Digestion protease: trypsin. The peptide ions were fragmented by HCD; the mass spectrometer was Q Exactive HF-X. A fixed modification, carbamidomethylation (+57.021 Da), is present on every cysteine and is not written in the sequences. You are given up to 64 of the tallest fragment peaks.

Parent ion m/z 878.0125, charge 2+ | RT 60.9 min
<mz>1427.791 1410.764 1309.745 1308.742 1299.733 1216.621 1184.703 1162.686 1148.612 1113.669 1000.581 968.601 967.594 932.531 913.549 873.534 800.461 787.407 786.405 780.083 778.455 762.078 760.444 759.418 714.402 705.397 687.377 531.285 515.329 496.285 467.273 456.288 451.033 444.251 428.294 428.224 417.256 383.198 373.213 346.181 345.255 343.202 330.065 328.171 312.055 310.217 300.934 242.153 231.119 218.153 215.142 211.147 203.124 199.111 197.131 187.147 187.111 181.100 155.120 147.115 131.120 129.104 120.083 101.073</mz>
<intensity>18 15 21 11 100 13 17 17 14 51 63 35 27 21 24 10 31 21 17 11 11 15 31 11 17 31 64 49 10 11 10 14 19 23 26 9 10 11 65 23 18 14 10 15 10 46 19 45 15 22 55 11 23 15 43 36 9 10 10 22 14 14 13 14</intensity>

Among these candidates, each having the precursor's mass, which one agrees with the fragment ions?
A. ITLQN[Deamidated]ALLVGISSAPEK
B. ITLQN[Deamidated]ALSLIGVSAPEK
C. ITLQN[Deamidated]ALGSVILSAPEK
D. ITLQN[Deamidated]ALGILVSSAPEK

Candidate B.

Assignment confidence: 0.99
Fragment annotation:
101.073,imm. Q
129.104,y1-H2O+
147.115,y1+
187.111,int. VS
187.147,a2+
197.131,b2-H2O+
215.142,b2+
242.153,int. LQ
310.217,b3-H2O+
343.202,int. TLQ
373.213,y3+
428.294,a4+
444.251,y4+
456.288,b4+
531.285,y5+
687.377,y7+
705.397,y14-H2O++
714.402,y14++
800.461,y8+
913.549,y9+
1000.581,y10+
1113.669,y11+
1184.703,y12+
1299.733,y13+
1410.764,y14-NH3+
1427.791,y14+